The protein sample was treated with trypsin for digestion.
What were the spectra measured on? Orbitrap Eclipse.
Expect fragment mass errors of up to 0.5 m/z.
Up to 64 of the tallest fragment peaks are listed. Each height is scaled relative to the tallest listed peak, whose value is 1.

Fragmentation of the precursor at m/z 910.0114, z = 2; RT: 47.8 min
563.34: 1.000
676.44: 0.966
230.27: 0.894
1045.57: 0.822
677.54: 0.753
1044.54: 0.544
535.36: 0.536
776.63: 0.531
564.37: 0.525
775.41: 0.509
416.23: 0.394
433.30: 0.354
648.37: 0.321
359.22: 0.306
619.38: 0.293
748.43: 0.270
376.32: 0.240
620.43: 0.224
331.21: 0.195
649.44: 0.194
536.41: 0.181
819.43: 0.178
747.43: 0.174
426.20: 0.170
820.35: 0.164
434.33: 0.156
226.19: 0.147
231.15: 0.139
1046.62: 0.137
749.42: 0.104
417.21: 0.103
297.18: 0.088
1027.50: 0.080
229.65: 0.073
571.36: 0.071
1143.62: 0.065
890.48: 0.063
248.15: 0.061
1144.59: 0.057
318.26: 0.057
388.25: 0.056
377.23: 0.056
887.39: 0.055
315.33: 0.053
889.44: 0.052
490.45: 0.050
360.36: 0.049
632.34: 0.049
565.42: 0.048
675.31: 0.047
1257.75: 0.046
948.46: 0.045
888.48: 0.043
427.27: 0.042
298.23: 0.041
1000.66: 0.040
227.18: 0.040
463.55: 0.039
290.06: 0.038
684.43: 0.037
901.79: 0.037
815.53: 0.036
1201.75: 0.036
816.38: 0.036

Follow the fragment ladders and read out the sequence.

For precursor m/z 910.0114 and charge 2+: neutral mass 1818.008 Da.

y series read C-terminus first; origin at water plus a proton (19.018):
y1 376.32: +357.30 = K(+229.16)
y2 433.30: +56.98 = G
y3 619.38: +186.08 = W
y4 748.43: +129.05 = E
y5 819.43: +71.00 = A
y7 1044.54: +225.11 = a gap that fits P + Q (order open)
y8 1143.62: +99.08 = V
Delta (MH+ - last y): 675.40 = a gap of unknown composition

For the b series, read from the N-terminus and start from a proton (1.007):
b1 359.22: +358.21 = E with the terminal +229.16
b2 416.23: +57.01 = G
b3 563.34: +147.11 = F
b4 676.44: +113.10 = L/I
b5 775.41: +98.97 = V
b7 1000.66: +225.25 = a gap that fits P + Q (order open)

So far the sequence reads [TMT6plex]-EGFLV<gap 225.25>AEWGK[TMT6plex], with masses in place of the unread parts. Leu and Ile weigh the same, so both are written L.

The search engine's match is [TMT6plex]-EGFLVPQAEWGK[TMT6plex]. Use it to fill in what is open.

The gap of 225.25 is PQ, calculated 225.111.
Total: 1818.008 Da calculated, 1818.008 Da from the precursor.

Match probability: 0.99
Fragment annotation:
  331.21 a1
  359.22 b1
  360.36 b1 13C
  376.32 y1
  377.23 y1 13C
  388.25 a2
  416.23 b2
  417.21 b2 13C
  433.30 y2
  535.36 a3
  563.34 b3
  619.38 y3
  648.37 a4
  676.44 b4
  747.43 a5
  748.43 y4
  749.42 y4 13C
  775.41 b5
  819.43 y5
  1000.66 b7
  1027.50 y7-NH3
  1044.54 y7
  1143.62 y8
  1144.59 y8 13C